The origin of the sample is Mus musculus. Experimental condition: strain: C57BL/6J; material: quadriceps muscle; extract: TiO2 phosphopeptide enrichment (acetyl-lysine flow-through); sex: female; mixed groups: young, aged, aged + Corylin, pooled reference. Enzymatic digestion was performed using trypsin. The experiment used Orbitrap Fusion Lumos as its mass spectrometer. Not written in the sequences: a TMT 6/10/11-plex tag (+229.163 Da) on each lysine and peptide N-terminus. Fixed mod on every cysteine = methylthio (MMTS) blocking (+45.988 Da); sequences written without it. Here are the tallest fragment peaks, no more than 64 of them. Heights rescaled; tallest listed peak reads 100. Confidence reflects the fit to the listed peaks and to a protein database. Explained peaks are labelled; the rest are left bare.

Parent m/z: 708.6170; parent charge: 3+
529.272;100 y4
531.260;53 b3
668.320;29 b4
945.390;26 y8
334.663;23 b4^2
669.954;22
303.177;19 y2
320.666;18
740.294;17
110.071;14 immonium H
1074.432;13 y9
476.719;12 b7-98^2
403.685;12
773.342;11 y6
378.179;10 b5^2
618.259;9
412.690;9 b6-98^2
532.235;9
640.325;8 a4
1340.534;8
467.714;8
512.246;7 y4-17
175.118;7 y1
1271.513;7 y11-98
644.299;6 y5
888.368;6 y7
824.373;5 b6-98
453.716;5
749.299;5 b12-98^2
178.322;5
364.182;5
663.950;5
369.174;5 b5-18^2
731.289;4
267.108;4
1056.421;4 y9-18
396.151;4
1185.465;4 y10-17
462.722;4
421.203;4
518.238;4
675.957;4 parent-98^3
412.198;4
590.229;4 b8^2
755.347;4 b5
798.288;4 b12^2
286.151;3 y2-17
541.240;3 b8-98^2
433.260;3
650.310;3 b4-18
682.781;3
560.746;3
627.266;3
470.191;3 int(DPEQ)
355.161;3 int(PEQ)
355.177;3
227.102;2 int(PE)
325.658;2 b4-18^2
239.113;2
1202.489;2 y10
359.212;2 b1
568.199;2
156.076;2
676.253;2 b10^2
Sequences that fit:
1. EGDHSS[Phospho]QEGDEDPEQR | 98%
Mass error: +0.6 ppm; Bond coverage: 13 of 15; Species: Mus musculus; Observed mass: 2122.829 Da; Residues the ladder does not order: G2-D3, P13-E14